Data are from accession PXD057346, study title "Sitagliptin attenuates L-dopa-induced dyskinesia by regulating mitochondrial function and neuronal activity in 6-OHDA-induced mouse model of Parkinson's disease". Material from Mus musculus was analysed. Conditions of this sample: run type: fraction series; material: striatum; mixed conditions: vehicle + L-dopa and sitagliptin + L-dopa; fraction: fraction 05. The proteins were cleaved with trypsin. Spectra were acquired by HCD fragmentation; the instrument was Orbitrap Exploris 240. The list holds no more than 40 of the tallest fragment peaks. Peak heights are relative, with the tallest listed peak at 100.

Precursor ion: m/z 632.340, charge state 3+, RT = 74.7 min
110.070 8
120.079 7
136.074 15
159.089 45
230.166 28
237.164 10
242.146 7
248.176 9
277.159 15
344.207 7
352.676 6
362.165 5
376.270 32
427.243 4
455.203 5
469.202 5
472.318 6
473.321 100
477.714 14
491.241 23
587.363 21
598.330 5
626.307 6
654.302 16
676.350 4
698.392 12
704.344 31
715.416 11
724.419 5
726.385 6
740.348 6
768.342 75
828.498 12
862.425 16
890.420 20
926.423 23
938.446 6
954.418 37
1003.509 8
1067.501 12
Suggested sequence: [TMT6plex]-NM[Oxidation]YNWLLQNPK[TMT6plex]
Conf.: 99%
Molecular formula: C81[13C]8H137N19[15N]2O22S
Monoisotopic mass: 1894.0177 Da
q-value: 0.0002
Protein: Auxilin (Dnajc6, Q80TZ3)
Position in protein: 172-182
Protein's organism: Mus musculus
Fragment assignments:
- immonium Y, 136.074
- immonium W, 159.089
- tag ion, 230.166
- y2^2+, 237.164
- internal-LQ, 242.146
- b1, 344.207
- y1, 376.270
- b2-CH4SO, 427.243
- y2, 473.321
- b2, 491.241
- y3, 587.363
- a3, 626.307
- b3, 654.302
- y4-NH3, 698.392
- b4-CH4SO, 704.344
- y4, 715.416
- a4, 740.348
- b4, 768.342
- y5, 828.498
- b5-CH4SO, 890.420
- a5, 926.423
- b5, 954.418
- b6-CH4SO, 1003.509
- b6, 1067.501